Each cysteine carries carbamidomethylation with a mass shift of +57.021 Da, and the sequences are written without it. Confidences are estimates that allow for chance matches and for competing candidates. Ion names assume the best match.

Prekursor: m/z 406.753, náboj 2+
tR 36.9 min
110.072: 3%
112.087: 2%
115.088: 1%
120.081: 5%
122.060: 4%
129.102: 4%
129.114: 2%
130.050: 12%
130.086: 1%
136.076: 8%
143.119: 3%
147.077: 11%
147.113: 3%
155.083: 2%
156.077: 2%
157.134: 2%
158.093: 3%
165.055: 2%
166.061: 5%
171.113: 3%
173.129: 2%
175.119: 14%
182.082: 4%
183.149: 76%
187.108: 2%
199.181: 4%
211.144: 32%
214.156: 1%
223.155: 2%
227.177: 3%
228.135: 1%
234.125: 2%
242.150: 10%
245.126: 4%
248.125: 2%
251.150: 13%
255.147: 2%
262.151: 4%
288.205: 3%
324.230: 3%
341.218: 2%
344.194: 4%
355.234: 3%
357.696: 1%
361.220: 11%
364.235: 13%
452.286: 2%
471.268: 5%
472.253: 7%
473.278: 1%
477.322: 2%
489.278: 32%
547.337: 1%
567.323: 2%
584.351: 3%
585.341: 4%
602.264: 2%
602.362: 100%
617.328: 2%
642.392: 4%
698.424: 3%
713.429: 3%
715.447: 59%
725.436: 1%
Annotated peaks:
Imm-R-NH3	112.087
Imm-R	129.114
y1-NH3	158.093
y1	175.119
a2	183.149
int VS	187.108
int LL-CO	199.181
b2	211.144
int LQ-CO	214.156
int LL	227.177
int QV	228.135
int LQ	242.150
y2-NH3	245.126
y2	262.151
b3	324.230
int LQV	341.218
y3-NH3	344.194
int LLQ	355.234
y3	361.220
b4	452.286
y4-H2O	471.268
y4-NH3	472.253
y4	489.278
y5-H2O	584.351
y5-NH3	585.341
y5	602.362
y6-NH3	698.424
y6	715.447
Peptide matches:
- PLLQVSR	0.99
Modifications: none
Calculated monoisotopic mass: 811.4916 Da
Intensity explained: 74%
Measured neutral mass: 811.491 Da

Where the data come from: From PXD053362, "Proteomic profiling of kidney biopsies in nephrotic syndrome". Sampled organism(s): Homo sapiens. Experimental condition: material: laser-microdissected kidney biopsy tissue (FFPE); clinical group: idiopathic nephrotic syndrome. enzyme=trypsin. The fragmentation method was HCD, and the measurements were made on Orbitrap Exploris 480.